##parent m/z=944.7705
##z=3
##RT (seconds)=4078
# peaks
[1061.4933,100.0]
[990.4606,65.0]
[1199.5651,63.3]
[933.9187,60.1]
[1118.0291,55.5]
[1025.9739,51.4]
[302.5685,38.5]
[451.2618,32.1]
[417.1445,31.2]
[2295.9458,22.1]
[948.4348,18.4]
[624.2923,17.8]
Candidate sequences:
1) DATM(+15.99)YLAALC(+57.02)ASSDRHSSEAIDLYR (prob. 0.90)
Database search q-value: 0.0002; Protein match: Nephrocystin 3-like N-terminal domain-containing protein (ASPBRDRAFT_162737, A0A1L9U5M6); Residues: 1375-1399; Precursor neutral mass: 2831.290 Da; Order not fixed by the main ion series: D1-M4, L9-D22, L23-R25
What each peak is: 1061.4933 (y19^2) | 990.4606 (y17^2) | 1199.5651 (y21^2) | 1118.0291 (y20^2) | 1025.9739 (y18^2) | 451.2618 (y3) | 417.1445 (b4-H2O) | 948.4348 (b9-H2O)

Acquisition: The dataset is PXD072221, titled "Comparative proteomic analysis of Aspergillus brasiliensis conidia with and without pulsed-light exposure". The sample originates from Aspergillus brasiliensis CBS 101740. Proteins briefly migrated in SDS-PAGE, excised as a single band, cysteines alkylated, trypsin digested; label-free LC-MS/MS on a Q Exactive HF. Experimental condition: strain: CBS 101740; material: conidia; treatment: pulsed light; dose: 1.24 J/cm2. Proteolytic enzyme: trypsin. Spectra from Q Exactive HF.